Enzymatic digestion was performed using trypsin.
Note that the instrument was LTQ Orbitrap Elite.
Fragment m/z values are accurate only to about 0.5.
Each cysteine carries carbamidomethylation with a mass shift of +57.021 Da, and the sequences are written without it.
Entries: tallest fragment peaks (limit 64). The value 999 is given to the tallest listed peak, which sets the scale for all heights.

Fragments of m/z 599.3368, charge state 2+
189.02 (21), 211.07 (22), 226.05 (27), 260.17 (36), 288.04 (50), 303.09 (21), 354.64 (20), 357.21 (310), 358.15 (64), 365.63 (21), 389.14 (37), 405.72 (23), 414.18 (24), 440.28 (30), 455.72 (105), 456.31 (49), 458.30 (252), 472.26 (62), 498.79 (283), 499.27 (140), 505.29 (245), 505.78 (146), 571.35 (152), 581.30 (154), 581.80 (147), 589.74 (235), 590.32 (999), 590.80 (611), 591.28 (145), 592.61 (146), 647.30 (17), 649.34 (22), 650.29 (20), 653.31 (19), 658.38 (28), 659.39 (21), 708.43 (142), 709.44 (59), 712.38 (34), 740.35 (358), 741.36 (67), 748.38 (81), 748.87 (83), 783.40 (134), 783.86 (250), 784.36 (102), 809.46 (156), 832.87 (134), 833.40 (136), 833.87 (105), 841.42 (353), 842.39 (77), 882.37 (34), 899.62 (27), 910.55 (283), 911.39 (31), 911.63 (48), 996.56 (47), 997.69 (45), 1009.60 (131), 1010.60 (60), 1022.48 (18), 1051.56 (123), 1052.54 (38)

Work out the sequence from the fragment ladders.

A precursor at m/z 599.3368 with charge 2+ means a neutral mass of 1196.659 Da.

We read the y series from the C-terminus, starting from water plus a proton (19.018):
y? 357.21: +338.19 = a stretch that the mass alone does not identify
y? 458.30: +101.09 = T
y? 571.35: +113.05 = L/I
y? 708.43: +137.08 = H
y? 809.46: +101.03 = T
y? 910.55: +101.09 = T
y? 1009.60: +99.05 = V
MH+ - last y ion: 188.07 = a gap (could be G + M, or S + T, in either order)

The b-ion series, read from the N-terminus, with a start of 1.007 (one proton):
b2 189.02: +188.01 = a gap (could be G + M, or S + T, in either order)
b3 288.04: +99.02 = V
b4 389.14: +101.10 = T
b? 740.35: +351.21 = a stretch that the mass alone does not identify
b? 841.42: +101.07 = T
b? 1051.56: +210.14 = a gap (could be L/I + P, in either order)
What remains between the final b ion and the whole peptide (MH+, less water)? 128.10 = K/Q

Combined: (188.01 Da)VTTHLT(210.14 Da)(K/Q). These steps give only the mass of each gap. I and L are not distinguished.

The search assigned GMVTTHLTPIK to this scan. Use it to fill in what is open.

The gap of 188.01 is GM, calculated 188.062.
The gap of 210.14 is PI, calculated 210.137.
Peptide mass: 1196.659 Da (calculated).

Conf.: 99%
Annotated peaks:
  189.02 b2
  288.04 b3
  357.21 y3
  358.15 y3 M+1
  389.14 b4
  440.28 y4-H2O
  455.72 y8 2+
  458.30 y4
  472.26 b5-H2O
  505.29 y9 2+
  571.35 y5
  590.32 parent-H2O 2+
  708.43 y6
  709.44 y6 M+1
  712.38 a7
  740.35 b7
  741.36 b7 M+1
  809.46 y7
  841.42 b8
  842.39 b8 M+1
  910.55 y8
  911.39 y8 M+1
  1009.60 y9
  1010.60 y9 M+1
  1051.56 b10
  1052.54 b10 M+1